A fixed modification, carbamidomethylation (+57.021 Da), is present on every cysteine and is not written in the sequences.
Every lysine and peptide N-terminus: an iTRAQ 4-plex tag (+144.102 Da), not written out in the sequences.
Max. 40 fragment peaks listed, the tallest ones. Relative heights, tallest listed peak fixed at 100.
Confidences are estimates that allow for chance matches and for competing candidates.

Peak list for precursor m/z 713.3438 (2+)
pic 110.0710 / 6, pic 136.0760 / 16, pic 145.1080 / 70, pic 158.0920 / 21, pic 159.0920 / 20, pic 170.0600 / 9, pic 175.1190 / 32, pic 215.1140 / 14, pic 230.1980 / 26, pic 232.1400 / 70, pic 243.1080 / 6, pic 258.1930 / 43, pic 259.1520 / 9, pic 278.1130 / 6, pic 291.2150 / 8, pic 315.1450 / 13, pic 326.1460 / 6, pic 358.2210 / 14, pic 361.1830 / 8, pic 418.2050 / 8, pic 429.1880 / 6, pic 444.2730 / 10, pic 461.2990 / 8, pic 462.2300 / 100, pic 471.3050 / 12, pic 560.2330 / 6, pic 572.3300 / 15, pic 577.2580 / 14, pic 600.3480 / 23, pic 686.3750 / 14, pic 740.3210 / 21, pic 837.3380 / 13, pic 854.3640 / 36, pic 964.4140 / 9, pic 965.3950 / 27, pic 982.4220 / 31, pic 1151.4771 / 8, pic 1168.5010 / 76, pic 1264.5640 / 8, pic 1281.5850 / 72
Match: LWQNYDTEGR
Probability correct: 0.99
Molecular formula: C60[13C]3H92N17[15N]O20
Monoisotopic mass: 1424.6806 Da
Bond coverage: 9 of 9
Taxon: Mus musculus
Precursor neutral mass: 1424.673 Da
Order not shown by the fragments: none
Annotated peaks: imm. Y 136.0760; whole tag 145.1080; y1-17 158.0920; imm. W 159.0920; y1 175.1190; y2-17 215.1140; a1 230.1980; y2 232.1400; int. QN 243.1080; b1 258.1930; int. NY 278.1130; int. WQ 315.1450; y3 361.1830; int. WQN 429.1880; b2 444.2730; y4 462.2300; y5-17 560.2330; b3 572.3300; y5 577.2580; b4 686.3750; y6 740.3210; y7-17 837.3380; y7 854.3640; y8-18 964.4140; y8-17 965.3950; y8 982.4220; y9-17 1151.4771; y9 1168.5010

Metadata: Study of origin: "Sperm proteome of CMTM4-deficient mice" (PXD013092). Taxon: Mus musculus. Conditions of this sample: material: sperm; itraq mix: Cmtm4 knockout and wild type. Cleavage enzyme: trypsin. Mass spectrometer used: Q Exactive.